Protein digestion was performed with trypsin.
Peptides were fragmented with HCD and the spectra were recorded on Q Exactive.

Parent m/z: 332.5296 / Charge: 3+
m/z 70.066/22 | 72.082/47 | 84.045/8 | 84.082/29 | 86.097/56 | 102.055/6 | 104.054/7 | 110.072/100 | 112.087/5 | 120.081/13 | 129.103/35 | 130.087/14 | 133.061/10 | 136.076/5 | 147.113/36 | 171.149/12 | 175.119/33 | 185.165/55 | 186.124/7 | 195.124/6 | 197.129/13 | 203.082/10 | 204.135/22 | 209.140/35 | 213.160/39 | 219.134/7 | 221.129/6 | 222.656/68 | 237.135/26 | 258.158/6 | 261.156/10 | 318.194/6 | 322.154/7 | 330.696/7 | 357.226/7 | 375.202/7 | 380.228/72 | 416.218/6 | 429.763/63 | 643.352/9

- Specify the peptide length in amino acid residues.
  8 amino acid residues.

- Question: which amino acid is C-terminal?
  R = arginine.

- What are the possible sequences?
  HVVSEIRR
Est. probability: 0.99

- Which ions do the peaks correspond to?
  y1 = 175.119; y3 2+ = 222.656; y5 2+ = 330.696; y6 2+ = 380.228; y7 2+ = 429.763; b2 = 237.135; y5-NH3 = 643.352; b3-H2O = 318.194; a2 = 209.140; V immonium = 72.082; E-H2O immonium = 84.045; L/I immonium = 86.097; E immonium = 102.055; H immonium = 110.072; R-NH3 immonium = 112.087

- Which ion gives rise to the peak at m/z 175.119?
  m/z 175.119 is labelled y1, which refers to the last residue (R), charge 1+.

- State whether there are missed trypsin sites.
  1, on the C-terminal side of R7.

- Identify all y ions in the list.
  y1, y3, y5, y6 and y7.

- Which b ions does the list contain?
  b2.